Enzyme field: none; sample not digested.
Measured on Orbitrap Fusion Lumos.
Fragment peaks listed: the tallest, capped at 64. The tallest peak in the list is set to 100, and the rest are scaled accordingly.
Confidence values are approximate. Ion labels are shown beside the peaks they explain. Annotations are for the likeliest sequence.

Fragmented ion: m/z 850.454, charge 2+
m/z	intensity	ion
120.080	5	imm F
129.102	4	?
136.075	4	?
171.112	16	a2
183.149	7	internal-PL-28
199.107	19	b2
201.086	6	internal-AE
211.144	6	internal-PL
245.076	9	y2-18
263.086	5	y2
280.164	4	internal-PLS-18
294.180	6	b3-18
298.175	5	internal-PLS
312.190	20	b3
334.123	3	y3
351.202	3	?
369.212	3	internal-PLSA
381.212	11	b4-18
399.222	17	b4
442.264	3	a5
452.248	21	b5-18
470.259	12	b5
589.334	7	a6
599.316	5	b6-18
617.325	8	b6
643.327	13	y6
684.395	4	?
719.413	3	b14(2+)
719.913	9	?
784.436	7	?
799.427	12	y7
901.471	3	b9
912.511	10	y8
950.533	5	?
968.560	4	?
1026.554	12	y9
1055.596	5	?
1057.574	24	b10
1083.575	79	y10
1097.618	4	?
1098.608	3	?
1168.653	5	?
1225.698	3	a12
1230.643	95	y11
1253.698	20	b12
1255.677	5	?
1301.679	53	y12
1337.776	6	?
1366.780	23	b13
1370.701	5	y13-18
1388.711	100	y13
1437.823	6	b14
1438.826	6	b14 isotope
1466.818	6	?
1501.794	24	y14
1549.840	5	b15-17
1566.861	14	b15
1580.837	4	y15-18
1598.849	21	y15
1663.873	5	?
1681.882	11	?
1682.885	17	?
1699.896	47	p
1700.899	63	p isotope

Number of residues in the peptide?
Number of residues: 16.

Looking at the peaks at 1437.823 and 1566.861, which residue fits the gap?
The match is glutamate (E): gap 129.038, residue mass 129.043.

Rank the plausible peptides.
TPLSAFGNLRPVLAED (99%)